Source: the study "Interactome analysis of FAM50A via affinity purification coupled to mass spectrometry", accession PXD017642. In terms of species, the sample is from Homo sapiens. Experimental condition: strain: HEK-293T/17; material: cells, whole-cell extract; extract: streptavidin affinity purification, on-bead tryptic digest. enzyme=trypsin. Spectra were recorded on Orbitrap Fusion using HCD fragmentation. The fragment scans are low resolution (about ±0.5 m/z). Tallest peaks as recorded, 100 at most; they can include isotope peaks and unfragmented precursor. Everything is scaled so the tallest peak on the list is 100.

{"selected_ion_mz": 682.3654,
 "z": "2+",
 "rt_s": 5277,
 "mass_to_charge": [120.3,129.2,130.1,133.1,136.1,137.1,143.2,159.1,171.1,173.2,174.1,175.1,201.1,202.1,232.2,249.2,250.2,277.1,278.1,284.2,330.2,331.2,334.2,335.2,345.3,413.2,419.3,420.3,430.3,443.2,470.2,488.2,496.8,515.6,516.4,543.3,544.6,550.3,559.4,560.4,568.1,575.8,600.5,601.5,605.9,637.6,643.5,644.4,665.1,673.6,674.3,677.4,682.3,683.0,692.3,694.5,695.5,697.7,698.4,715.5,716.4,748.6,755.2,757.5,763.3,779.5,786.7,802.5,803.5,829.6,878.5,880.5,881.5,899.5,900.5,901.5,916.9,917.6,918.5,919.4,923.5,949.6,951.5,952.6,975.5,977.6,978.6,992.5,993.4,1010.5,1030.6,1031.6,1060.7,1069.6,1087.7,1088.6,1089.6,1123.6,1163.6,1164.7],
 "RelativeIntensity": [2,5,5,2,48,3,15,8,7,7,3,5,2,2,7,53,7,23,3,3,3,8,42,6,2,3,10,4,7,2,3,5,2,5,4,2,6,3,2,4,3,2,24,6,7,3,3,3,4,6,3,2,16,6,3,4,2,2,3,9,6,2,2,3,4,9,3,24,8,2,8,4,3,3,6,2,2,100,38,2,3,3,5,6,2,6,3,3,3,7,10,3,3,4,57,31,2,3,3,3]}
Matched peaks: y1 at 175.1, y2 at 232.2, a2 at 249.2, b2 at 277.1, y3 at 331.2, b3 at 334.2, a4 at 419.3, y4 at 430.3, y5 at 543.3, y6 at 600.5, y6 iso1 at 601.5, y7 at 715.5, y8 at 802.5, y8 iso1 at 803.5, y9-18 at 899.5, y9-17 at 900.5, y9-17 iso1 at 901.5, y9 at 917.6, y9 iso1 at 918.5, y10 at 1030.6, y10 iso1 at 1031.6, y11-18 at 1069.6, y11 at 1087.7, y11 iso1 at 1088.6
Leading candidate: YLGIN[Deamidated]SDGLVVGR (prob. 90%)
Modifications: deamidation on N5; Calculated mass: 1362.7143 Da; Intensity explained: 57%; Source protein: Protein FRG1 (FRG1, Q14331); Residues: 116-128; Observed mass: 1362.716 Da